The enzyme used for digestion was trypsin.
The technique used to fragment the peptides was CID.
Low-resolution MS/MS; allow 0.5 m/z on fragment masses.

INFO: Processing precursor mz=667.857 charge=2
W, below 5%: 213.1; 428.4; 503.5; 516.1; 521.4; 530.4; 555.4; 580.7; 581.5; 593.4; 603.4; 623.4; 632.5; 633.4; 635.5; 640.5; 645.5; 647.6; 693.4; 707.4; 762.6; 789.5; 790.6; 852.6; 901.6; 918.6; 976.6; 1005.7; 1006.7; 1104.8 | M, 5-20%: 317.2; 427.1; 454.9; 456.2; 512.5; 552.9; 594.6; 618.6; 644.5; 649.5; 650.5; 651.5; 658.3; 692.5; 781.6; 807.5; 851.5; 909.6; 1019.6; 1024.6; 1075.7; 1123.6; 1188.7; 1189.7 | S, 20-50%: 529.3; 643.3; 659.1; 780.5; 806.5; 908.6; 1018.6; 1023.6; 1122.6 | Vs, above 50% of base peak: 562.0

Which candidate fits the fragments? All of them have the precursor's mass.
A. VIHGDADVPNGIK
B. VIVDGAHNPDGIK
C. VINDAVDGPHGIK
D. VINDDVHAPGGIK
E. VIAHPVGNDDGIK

Candidate B. The b and y ions that match come to 11 for A, 21 for B, 9 for C, 9 for D and 9 for E.

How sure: confident, 99%
Labelled peaks: 562.0 y11^2; 659.1 precursor-H2O^2; 908.6 y9; 780.5 y7; 643.3 y6; 1023.6 y10; 529.3 y5; 1122.6 y11; 806.5 b8; 1018.6 b10; 512.5 y10^2; 618.6 y12^2; 454.9 y9^2; 317.2 y3; 552.9 y11-H2O^2; 1188.7 b12; 1123.6 y11 iso1; 1024.6 y10 iso1; 692.5 b7; 909.6 y9 iso1; 807.5 b8 iso1; 1019.6 b10 iso1; 781.6 y7 iso1; 851.5 y8; 644.5 y6 iso1; 1189.7 b12 iso1; 1075.7 b11; 213.1 b2; 555.4 b6; 789.5 b8-NH3; 530.4 y5 iso1; 852.6 y8 iso1; 693.4 b7 iso1